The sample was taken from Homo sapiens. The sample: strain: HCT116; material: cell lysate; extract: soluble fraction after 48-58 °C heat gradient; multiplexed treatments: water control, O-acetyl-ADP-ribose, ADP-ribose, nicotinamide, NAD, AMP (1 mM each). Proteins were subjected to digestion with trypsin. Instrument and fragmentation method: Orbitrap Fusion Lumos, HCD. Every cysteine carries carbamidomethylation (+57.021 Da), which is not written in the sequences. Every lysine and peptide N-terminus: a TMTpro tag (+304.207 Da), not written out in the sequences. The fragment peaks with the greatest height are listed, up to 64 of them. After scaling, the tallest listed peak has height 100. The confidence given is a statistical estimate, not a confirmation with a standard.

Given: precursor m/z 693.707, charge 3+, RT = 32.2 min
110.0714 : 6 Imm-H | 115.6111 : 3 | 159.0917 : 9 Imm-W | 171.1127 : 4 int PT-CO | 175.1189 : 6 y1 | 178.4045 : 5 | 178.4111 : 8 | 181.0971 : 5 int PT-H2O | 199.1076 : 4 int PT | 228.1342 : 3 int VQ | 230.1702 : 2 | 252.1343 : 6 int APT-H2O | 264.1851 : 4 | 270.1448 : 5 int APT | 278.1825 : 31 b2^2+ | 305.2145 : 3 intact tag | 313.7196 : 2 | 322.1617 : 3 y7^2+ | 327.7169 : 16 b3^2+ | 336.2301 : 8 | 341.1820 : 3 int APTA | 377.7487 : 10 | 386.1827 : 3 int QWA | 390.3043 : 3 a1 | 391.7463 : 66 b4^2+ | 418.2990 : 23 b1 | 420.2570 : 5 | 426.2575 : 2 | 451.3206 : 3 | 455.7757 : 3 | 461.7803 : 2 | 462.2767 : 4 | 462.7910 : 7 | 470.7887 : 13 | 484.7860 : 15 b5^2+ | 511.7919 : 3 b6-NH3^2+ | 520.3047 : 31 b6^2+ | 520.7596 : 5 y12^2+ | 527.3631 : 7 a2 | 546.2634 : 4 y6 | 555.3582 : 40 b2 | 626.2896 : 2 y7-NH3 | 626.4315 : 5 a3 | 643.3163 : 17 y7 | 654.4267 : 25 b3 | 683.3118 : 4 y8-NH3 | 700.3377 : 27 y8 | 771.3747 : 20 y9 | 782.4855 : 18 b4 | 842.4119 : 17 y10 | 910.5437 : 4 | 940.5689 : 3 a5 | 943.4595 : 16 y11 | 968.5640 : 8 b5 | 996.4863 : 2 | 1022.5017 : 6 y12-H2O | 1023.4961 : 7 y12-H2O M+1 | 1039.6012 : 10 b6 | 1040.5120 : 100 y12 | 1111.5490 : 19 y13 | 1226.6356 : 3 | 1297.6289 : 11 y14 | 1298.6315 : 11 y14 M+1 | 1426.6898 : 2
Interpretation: LHVQWAPTAAGPGGGAER
Conf.: firm, 99%
Modified residues: only the fixed ones
Monoisotopic mass: 2078.0982 Da
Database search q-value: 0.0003